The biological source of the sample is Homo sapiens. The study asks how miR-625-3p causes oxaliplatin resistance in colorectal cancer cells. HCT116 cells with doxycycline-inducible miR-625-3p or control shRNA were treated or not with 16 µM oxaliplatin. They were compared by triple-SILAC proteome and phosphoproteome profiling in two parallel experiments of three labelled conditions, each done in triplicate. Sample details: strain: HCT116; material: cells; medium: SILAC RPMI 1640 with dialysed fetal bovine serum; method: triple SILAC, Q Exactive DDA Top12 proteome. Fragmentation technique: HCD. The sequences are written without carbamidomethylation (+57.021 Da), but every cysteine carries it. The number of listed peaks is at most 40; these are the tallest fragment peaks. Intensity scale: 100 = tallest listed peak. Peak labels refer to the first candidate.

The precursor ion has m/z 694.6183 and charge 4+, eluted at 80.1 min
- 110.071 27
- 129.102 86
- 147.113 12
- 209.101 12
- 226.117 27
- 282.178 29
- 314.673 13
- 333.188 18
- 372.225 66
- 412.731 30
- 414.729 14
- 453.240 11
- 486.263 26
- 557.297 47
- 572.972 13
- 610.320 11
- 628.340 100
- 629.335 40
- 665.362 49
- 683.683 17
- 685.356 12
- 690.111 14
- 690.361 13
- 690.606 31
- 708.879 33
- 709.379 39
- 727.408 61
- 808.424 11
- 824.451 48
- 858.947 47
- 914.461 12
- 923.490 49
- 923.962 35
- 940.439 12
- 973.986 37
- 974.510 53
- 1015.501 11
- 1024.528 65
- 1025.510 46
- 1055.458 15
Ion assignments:
147.113: y1 +K
372.225: y3 +PQ
824.451: y7
412.731: y7^2
708.879: y13^2
808.424: y15^2 +AQ
858.947: y16^2 +T
572.972: y16^3
923.490: y17^2 +E
973.986: y18^2 +T
486.263: b6
557.297: b7 +A
628.340: b8 +A
314.673: b8^2
727.408: b9 +V
414.729: b10^2 +T
1024.528: b22^2
129.102: y1-18
914.461: y17-18^2
610.320: b8-18
1015.501: b22-18^2
690.111: p-17^4
209.101: int. HA
226.117: int. PQ
453.240: int. PQVQ
110.071: imm(H)
690.361: p-17^4+i
690.606: p-17^4+2i
709.379: y13^2+i
Possible sequences: {"KSGAAAAAVTTETAQHAQGAKPQVQPQK picked at isotope +1": 0.90}
Modified residues: none | Chemical formula: C117H196N38O40 | Monoisotopic mass: 2773.4471 Da | Cleavages seen: 13 of 27 | Observed mass: 2774.444 Da (M+1 peak) | Order not fixed by the main ion series: K1-A6, A14-Q15, H16-K21, Q23-Q25, P26-Q27